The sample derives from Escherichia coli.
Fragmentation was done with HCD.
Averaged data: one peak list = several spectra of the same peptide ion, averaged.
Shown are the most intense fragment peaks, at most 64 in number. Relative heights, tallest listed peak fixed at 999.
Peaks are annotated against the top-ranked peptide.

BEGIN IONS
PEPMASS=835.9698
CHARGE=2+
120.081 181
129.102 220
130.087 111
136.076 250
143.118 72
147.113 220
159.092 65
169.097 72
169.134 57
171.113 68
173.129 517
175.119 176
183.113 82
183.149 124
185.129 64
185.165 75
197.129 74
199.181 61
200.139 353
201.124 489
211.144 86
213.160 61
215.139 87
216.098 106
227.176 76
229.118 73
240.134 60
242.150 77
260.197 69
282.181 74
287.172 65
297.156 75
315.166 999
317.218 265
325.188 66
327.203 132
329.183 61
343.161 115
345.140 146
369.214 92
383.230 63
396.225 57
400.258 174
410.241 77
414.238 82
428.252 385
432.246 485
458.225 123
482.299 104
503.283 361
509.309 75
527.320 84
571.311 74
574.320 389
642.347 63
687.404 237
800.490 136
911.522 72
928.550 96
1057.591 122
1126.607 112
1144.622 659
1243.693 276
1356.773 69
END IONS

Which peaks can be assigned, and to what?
[(315.166, "b3+"), (1144.622, "y11+"), (173.129, "a2+"), (201.124, "b2+"), (432.246, "y4+"), (574.320, "y6+"), (428.252, "b4+"), (503.283, "y5+"), (1243.693, "y12+"), (317.218, "y3+"), (687.404, "y7+"), (129.102, "y1-H2O+"), (147.113, "y1+"), (400.258, "a4+"), (345.140, "int SEQ"), (800.490, "y8+"), (327.203, "int NLV"), (458.225, "int SEQL"), (1057.591, "y10+"), (1126.607, "y11-H2O+"), (130.087, "y1-NH3+"), (928.550, "y9+"), (527.320, "b5+"), (414.238, "y4-H2O+"), (183.113, "b2-H2O+"), (410.241, "b4-H2O+"), (242.150, "int QL"), (227.176, "int LL"), (297.156, "b3-H2O+"), (509.309, "b5-H2O+"), (185.165, "int LV-CO"), (143.118, "int GL-CO"), (911.522, "y9-NH3+"), (260.197, "y2+"), (1356.773, "y13+"), (171.113, "int GL"), (287.172, "a3+"), (185.129, "int LA"), (213.160, "int LV"), (199.181, "int LL-CO")]

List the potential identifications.
SLNLVSEQLLAAN[Deamidated]GLK
Match confidence: 0.99

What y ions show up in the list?
y1, y2, y3, y4, y5, y6, y7, y8, y9, y10, y11, y12 and y13.

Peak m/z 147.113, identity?
The signal at m/z 147.113 corresponds to y1+, namely the last residue (K), charge 1+.

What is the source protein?
Metalloprotease TldD (tldD, P0AGG8), residues 2 to 17.

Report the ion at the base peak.
The ion at m/z 315.166 is b3+, corresponding to the first 3 residues (SLN), charge 1+.